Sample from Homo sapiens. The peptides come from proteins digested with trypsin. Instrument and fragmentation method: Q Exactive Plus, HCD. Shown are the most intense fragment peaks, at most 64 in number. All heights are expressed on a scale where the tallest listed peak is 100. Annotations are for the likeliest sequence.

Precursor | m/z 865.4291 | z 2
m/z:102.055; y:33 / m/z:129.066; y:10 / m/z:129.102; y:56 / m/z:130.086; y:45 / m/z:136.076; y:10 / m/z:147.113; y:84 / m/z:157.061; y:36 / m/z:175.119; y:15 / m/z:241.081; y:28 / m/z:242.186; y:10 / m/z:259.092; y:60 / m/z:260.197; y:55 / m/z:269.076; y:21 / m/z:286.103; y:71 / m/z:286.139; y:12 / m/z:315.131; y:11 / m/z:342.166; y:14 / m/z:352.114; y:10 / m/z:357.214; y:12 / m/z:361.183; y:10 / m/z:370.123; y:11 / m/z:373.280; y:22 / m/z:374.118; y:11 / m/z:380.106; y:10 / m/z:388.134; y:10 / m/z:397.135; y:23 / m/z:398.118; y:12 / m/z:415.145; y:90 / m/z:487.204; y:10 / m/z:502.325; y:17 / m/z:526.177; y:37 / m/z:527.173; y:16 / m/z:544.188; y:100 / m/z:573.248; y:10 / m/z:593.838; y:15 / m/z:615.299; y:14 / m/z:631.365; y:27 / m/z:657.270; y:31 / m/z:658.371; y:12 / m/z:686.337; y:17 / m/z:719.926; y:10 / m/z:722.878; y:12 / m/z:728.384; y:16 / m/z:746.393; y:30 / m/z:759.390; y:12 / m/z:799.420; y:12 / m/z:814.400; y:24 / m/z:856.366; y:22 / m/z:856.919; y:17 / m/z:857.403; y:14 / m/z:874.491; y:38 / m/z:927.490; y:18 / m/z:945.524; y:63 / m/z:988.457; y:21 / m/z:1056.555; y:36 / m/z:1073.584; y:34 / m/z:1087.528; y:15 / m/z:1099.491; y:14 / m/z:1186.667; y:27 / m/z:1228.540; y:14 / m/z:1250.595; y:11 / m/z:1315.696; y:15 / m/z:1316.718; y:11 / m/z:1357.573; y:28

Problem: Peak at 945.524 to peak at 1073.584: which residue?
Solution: The spacing comes out at 128.060. That corresponds to glutamine (Q), residue mass 128.059.

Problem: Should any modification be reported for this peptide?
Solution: Yes. Modification list: formylation on the N-terminus.

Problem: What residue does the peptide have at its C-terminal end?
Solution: Lysine (K)

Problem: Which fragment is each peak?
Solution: b4+ = 544.188 | b3+ = 415.145 | y1+ = 147.113 | b2+ = 286.103 | y8+ = 945.524 | internal EE = 259.092 | y1-H2O+ = 129.102 | y2+ = 260.197 | y1-NH3+ = 130.086 | y7+ = 874.491 | b4-H2O+ = 526.177 | y9-NH3+ = 1056.555 | b1+ = 157.061 | y9+ = 1073.584 | imm(E) = 102.055 | b5+ = 657.270 | y6+ = 746.393 | internal EE-H2O = 241.081 | b11+ = 1357.573 | y10+ = 1186.667 | y5+ = 631.365 | b3-H2O+ = 397.135 | y3+ = 373.280 | b7+ = 856.366 | b2-NH3+ = 269.076 | p-NH3++ = 856.919 | y4+ = 502.325 | y6-H2O+ = 728.384 | y10++ = 593.838 | b10+ = 1228.540 | b9+ = 1099.491 | y12++ = 722.878 | b3-NH3+ = 398.118 | internal EEE-H2O = 370.123 | internal DEE = 374.118 | internal EEE = 388.134 | internal DEEL = 487.204 | y2-H2O+ = 242.186 | a1+ = 129.066

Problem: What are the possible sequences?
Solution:
1. (fo)-QEEELQAKDEELLK [highly likely]

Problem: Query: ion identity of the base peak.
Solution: Peak at m/z 544.188, assigned b4+: the first 4 residues (QEEE), charge 1+.